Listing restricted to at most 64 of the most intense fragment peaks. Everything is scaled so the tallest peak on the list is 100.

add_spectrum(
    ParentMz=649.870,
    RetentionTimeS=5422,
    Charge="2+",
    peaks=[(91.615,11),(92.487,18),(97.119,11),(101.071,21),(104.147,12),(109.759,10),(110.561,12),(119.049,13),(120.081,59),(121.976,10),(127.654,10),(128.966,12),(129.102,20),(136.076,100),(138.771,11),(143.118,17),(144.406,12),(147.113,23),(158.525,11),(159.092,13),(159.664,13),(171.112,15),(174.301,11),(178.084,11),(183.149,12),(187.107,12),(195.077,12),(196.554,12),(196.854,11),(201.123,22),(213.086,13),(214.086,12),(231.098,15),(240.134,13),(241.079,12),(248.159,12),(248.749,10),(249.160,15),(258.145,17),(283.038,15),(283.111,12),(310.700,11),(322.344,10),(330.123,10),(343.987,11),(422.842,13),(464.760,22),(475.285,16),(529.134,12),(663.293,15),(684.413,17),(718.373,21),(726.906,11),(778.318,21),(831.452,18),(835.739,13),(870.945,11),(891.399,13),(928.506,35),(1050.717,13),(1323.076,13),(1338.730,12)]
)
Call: LGLSPLNELSQK (high, 98%)
Modified residues: none
Backbone bonds with an ion: 6 of 11
Taxon: Sparus aurata
Precursor neutral mass: 1297.725 Da
Identified fragments: 101.071 Imm-Q | 129.102 y1-H2O | 143.118 a2 | 147.113 y1 | 171.112 b2 | 258.145 y2-NH3 | 464.760 y8^2 | 475.285 y4 | 718.373 y6 | 831.452 y7 | 928.506 y8

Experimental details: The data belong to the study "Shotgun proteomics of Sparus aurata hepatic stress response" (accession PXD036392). Sample species: Sparus aurata. Experimental condition: material: liver; trial: overcrowding; time: 54 days. The proteins had been digested by trypsin. Spectrometer: Q Exactive.